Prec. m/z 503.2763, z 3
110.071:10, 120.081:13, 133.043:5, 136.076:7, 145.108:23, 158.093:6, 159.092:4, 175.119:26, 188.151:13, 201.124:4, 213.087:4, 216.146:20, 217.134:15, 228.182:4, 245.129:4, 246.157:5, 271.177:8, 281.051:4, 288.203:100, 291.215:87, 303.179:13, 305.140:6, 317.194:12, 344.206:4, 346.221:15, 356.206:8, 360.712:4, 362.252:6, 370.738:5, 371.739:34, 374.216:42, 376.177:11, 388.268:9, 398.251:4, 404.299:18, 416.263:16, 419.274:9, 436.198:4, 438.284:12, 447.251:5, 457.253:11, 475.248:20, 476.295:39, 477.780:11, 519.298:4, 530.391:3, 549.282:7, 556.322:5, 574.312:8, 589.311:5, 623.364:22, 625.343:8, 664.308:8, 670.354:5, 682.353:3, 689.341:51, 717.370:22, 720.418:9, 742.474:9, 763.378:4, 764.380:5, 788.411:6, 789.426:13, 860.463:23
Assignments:
120.081: immonium F
133.043: immonium C(cam)
145.108: cleaved tag
291.215: y1
305.140: b1
360.712: y6(2+)
362.252: y2
376.177: b2
419.274: y3
447.251: a3
475.248: b3
476.295: y4
574.312: b4
623.364: y5
689.341: b5
720.418: y6
788.411: b6
Likeliest peptide: [iTRAQ4plex]-C[Carbamidomethyl]AVVDVPFGGAK[iTRAQ4plex], probability 99%
Chemical formula: C62[13C]6H110N16[15N]2O18S
Precursor error: -2.5 ppm
Matched intensity: 36%
From protein: Glutamate dehydrogenase 1, mitochondrial (Glud1, P26443)
Location: 172-183
Precursor neutral mass: 1506.807 Da
Order taken from the database: none

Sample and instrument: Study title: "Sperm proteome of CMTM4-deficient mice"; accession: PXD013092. Source species: Mus musculus. The sample: material: sperm; itraq mix: Cmtm4 knockout and wild type. The sample was digested using trypsin. Analysis was carried out on Q Exactive.